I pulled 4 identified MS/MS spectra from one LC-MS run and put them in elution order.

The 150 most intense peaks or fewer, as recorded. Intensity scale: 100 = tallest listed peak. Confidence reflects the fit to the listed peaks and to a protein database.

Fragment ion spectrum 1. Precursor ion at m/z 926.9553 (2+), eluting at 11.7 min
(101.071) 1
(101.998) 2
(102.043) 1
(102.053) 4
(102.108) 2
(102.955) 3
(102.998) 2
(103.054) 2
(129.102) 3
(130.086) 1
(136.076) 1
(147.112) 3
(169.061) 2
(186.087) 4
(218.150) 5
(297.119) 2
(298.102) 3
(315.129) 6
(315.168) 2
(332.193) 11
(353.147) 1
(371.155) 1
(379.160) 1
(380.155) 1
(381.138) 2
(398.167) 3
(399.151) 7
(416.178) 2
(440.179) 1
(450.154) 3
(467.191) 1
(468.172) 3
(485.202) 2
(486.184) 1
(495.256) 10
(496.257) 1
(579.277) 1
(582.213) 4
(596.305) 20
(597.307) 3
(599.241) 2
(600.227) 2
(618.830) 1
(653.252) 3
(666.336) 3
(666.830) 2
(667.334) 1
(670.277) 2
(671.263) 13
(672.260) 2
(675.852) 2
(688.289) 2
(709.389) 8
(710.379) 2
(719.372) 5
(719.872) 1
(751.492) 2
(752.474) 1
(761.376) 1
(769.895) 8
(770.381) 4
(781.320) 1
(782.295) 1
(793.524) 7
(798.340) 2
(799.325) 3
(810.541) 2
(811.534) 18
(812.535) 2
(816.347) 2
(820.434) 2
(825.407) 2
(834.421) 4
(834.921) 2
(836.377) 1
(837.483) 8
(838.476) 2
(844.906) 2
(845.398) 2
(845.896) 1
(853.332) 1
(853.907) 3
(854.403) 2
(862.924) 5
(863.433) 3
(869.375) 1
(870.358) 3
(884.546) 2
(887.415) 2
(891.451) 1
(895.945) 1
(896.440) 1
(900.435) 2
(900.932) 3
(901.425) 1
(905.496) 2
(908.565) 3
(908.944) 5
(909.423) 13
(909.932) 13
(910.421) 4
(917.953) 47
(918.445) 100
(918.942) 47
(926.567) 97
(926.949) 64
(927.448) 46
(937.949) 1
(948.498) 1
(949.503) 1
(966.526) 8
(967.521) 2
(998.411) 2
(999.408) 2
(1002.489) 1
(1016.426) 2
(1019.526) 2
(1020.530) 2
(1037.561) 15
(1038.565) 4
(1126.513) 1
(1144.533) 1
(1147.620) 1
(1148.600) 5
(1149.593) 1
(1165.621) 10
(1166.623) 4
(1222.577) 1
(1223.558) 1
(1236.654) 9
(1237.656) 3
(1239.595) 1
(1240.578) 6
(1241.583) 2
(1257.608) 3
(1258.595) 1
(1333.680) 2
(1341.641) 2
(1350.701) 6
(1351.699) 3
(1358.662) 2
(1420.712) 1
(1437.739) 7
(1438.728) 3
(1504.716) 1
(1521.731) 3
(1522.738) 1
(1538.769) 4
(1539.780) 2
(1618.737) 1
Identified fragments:
ion	m/z
y1 +K	147.112
y2 +A	218.150
y3 +N	332.193
y4 +Y	495.256
y5 +T	596.305
y6 +I	709.389
y7 +K	837.483
y8 +E	966.526
y9 +A	1037.561
y10 +Q	1165.621
y11 +A	1236.654
y11^2	618.830
y12 +N	1350.701
y12^2	675.852
y13 +S	1437.739
y13^2	719.372
y14 +T	1538.769
y14^2	769.895
y15^2 +E	834.421
y16^2 +G	862.924
b2 +QG	186.087
b3 +E	315.129
b4 +T	416.178
b7 +SNA	688.289
b8 +Q	816.347
b10 +AE	1016.426
b11 +K	1144.533
b12 +I	1257.608
b13 +T	1358.662
b14 +Y	1521.731
b16^2 +NA	853.907
y1-H2O	129.102
y1-NH3	130.086
y3-NH3	315.168
y5-NH3	579.277
y9-NH3	1020.530
y10-H2O	1147.620
y10-NH3	1148.600
y12-NH3	1333.680
y13-NH3	1420.712
y15-H2O^2	825.407
b2-NH3	169.061
b3-H2O	297.119
b3-NH3	298.102
b4-H2O	398.167
b4-NH3	399.151
b5-H2O	485.202
b5-NH3	486.184
b6-H2O	599.241
b6-NH3	600.227
b7-H2O	670.277
b7-NH3	671.263
b8-H2O	798.340
b8-NH3	799.325
b9-H2O	869.375
b9-NH3	870.358
b10-H2O	998.411
b10-NH3	999.408
b11-H2O	1126.513
b12-H2O	1239.595
b12-NH3	1240.578
b13-NH3	1341.641
b15-NH3	1618.737
b16-H2O^2	844.906
b16-NH3^2	845.398
a1	101.071
prec-H2O^2	917.953
prec-NH3^2	918.445
internal-TYN	379.160
immonium Y	136.076
y4 M+1	496.257
y5 M+1	597.307
b7-NH3 M+1	672.260
y13^2 M+1	719.872
y15^2 M+1	834.921
b16-NH3^2 M+1	845.896
b16^2 M+1	854.403
y16^2 M+1	863.433
prec-NH3^2 M+1	918.942
y8 M+1	967.521
y9 M+1	1038.565
y10 M+1	1166.623
y11 M+1	1237.656
b12-NH3 M+1	1241.583
y12 M+1	1351.699
b14 M+1	1522.738
y14 M+1	1539.780
What it could be:
  QGETSNAQAEKITYNAK, 0.99
Mass error: -0.1 ppm; Intensity explained: 58%; Cleavages seen: 16 of 16; Stretches of unproven order: none

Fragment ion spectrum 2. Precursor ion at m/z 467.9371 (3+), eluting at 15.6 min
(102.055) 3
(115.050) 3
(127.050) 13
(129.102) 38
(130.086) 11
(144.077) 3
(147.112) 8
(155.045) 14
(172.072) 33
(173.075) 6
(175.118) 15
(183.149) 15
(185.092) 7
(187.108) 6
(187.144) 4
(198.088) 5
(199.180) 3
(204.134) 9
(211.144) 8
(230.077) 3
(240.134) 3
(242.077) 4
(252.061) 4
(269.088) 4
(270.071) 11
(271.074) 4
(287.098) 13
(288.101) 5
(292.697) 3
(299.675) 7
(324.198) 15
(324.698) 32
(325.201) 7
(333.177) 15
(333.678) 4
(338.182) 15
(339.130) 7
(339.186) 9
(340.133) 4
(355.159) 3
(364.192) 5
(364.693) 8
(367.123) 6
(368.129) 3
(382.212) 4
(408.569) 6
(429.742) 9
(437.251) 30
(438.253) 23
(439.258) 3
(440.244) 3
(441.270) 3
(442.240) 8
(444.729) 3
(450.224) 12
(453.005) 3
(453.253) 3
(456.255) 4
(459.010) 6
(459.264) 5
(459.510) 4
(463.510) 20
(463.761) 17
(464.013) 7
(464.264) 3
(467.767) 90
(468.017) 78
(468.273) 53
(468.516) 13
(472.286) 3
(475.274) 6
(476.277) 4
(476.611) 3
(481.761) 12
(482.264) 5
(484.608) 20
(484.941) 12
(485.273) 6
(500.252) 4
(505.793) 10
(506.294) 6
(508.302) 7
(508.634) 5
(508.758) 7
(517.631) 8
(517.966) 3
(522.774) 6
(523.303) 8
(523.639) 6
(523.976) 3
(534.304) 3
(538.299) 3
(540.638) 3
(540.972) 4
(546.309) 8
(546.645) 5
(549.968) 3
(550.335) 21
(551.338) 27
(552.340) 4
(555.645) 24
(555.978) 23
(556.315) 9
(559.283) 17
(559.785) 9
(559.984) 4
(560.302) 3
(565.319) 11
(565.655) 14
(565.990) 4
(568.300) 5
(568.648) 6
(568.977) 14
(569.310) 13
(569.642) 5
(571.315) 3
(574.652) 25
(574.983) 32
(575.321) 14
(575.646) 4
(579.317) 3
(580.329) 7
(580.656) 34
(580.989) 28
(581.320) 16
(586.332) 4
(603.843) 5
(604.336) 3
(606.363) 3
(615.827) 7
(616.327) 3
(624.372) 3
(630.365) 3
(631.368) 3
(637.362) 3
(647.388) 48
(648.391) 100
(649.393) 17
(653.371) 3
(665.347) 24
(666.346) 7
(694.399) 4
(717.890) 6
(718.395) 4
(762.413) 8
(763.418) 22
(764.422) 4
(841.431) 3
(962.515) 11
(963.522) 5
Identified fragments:
ion	m/z
y1 +R	175.118
y5	568.300
y6 +P	665.347
y6^2	333.177
y9 +PSL	962.515
y9^2	481.761
y10^2 +I	538.299
b6	624.372
b6-H2O	606.363
y6^2 M+1	333.678
y9^2 M+1	482.264
y6 M+1	666.346
y9 M+1	963.522
What it could be:
  KTPIPSLPGAHQR, 0.90
Mass error: +0.5 ppm; Intensity explained: 7%; Cleavages seen: 6 of 12; Stretches of unproven order: K1-P3, P5-S6, G9-Q12
Further peaks fit a co-eluting peptide: GNDPIVYR (2+, m/z 467.24): b2 172.072, b3 287.098, y2 338.182, y3 437.251, y4 550.335, y5 647.388, y6 762.413

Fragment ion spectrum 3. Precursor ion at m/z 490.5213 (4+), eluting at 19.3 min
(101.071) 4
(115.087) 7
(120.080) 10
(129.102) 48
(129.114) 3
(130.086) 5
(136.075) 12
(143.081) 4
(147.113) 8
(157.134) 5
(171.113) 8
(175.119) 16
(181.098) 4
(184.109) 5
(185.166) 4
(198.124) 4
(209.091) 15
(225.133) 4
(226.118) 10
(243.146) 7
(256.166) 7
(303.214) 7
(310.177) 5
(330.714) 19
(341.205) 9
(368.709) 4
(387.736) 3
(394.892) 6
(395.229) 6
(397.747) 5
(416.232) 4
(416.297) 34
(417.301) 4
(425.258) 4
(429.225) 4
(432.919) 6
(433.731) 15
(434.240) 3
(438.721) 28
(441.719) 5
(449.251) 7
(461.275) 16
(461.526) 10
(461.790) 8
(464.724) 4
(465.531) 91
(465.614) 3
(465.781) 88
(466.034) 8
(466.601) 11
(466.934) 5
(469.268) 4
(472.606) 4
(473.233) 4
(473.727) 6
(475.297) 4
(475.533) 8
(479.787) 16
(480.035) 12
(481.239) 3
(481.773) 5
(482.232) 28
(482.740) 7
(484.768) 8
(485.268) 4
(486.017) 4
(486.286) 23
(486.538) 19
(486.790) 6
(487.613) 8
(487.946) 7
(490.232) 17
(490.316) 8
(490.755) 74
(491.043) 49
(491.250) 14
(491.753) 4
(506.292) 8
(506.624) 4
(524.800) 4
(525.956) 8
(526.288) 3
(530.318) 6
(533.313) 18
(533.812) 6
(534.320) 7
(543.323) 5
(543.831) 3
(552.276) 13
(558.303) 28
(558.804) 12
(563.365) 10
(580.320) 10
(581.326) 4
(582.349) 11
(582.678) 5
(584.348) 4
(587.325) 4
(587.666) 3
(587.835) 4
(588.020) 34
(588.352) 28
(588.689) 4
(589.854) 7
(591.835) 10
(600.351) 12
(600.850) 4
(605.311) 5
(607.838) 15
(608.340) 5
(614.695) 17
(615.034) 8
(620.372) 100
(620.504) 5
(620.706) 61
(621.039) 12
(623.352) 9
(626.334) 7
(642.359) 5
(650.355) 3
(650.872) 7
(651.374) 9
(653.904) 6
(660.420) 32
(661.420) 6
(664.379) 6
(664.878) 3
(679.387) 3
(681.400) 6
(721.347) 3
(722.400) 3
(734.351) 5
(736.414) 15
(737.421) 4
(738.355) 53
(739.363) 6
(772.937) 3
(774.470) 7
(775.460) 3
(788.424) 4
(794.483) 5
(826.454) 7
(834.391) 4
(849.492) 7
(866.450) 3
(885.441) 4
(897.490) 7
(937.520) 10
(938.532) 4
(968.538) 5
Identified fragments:
ion	m/z
y1 +R	175.119
y4 +NKY	580.320
y5 +V	679.387
y6 +G	736.414
y6^2	368.709
y7 +I	849.492
y7^2	425.258
y9^2 +PI	530.318
y13^3	487.613
y14^2 +D	788.424
y14^3	525.956
y16^3 +AI	587.325
y3-NH3	449.251
y3-NH3^2	225.133
y13-NH3^2	722.400
b5-H2O	481.239
b5-NH3	482.232
b9-H2O^2	441.719
a1	101.071
a3	243.146
prec-H2O^4	486.017
immonium R	129.114
immonium Y	136.075
y13^3 M+1	487.946
y14^3 M+1	526.288
y4 M+1	581.326
y6 M+1	737.421
What it could be:
  QAAIDSGKEPIIGVNKYR, 0.90
Mass error: -1.2 ppm; Intensity explained: 11%; Cleavages seen: 9 of 17; Stretches of unproven order: Q1-A2, A3-I4, S6-E9, P10-I11, N15-Y17

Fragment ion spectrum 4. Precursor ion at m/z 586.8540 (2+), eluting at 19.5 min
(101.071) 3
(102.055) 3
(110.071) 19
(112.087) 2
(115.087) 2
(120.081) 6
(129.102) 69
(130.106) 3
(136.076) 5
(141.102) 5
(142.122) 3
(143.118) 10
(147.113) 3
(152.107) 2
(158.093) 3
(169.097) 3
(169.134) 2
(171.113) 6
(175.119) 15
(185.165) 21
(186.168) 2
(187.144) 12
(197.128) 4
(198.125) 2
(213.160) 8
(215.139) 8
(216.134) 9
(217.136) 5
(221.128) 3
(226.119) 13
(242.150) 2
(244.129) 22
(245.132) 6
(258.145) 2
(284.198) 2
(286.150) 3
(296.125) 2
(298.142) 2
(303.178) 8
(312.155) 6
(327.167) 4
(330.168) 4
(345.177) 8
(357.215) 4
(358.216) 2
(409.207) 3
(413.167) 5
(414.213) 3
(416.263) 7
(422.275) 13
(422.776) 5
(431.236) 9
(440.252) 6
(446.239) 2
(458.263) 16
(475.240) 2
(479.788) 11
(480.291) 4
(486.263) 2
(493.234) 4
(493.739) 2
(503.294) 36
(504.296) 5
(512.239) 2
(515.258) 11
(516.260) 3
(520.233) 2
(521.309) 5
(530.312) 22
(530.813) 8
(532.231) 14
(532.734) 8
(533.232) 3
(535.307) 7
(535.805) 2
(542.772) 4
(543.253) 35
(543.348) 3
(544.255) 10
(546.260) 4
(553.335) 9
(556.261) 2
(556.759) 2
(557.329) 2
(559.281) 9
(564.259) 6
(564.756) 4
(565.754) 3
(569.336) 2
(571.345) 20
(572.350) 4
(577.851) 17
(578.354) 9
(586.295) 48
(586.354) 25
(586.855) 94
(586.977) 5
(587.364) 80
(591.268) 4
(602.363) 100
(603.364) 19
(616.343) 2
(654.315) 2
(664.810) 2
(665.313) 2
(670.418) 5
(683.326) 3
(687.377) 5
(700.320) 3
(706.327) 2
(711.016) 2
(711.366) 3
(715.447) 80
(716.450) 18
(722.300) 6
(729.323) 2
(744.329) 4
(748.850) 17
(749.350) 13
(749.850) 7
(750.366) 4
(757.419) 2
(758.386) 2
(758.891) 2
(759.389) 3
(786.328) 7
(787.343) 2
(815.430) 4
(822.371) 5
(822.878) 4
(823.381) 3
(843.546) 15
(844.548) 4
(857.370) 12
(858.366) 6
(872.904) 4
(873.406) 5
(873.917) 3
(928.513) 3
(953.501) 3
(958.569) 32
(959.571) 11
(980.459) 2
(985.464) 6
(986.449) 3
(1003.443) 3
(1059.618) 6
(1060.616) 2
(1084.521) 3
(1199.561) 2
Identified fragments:
ion	m/z
y1 +R	175.119
y3 +GA	303.178
y4 +L	416.263
y5 +S	503.294
y6 +V	602.363
y7 +I	715.447
y8 +K	843.546
y8^2	422.275
y9 +D	958.569
y9^2	479.788
y10 +T	1059.618
y10^2	530.312
b2 +LT	215.139
b3 +D	330.168
b4 +K	458.263
b5 +I	571.345
b6 +V	670.418
y1-NH3	158.093
y3-NH3	286.150
y5-NH3	486.263
y10-H2O^2	521.309
b2-H2O	197.128
b3-H2O	312.155
b4-H2O	440.252
b5-H2O	553.335
a2	187.144
a5	543.348
prec-H2O^2	577.851
prec^2	586.855
internal-LG-CO	143.118
internal-LG	171.113
internal-IV-CO	185.165
internal-IV	213.160
internal-DK-CO	216.134
internal-LGA	242.150
internal-DK	244.129
internal-SLG	258.145
internal-TDK-H2O	327.167
internal-TDK	345.177
internal-DKI	357.215
immonium R-NH3	112.087
internal-IV-CO M+1	186.168
internal-DK M+1	245.132
y8^2 M+1	422.776
y9^2 M+1	480.291
y5 M+1	504.296
y10^2 M+1	530.813
b5 M+1	572.350
prec-H2O^2 M+1	578.354
y6 M+1	603.364
y7 M+1	716.450
y8 M+1	844.548
y9 M+1	959.571
y10 M+1	1060.616
What it could be:
  LTDKIVSLGAR, 0.99
Mass error: +0.8 ppm; Intensity explained: 54%; Cleavages seen: 9 of 10; Stretches of unproven order: G9-A10

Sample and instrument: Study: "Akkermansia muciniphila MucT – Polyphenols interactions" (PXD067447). Species: Akkermansia muciniphila ATCC BAA-835. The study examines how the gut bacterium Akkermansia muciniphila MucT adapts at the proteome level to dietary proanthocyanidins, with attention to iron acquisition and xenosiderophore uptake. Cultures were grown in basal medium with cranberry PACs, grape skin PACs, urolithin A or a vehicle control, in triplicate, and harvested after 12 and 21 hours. Experimental condition: strain: MucT (ATCC BAA-835); material: cells; medium: basal medium; treatment: vehicle control; time: 21 h. Protease for the digest: trypsin. The mass spectrometer used was Orbitrap Exploris 480, with HCD as the fragmentation method.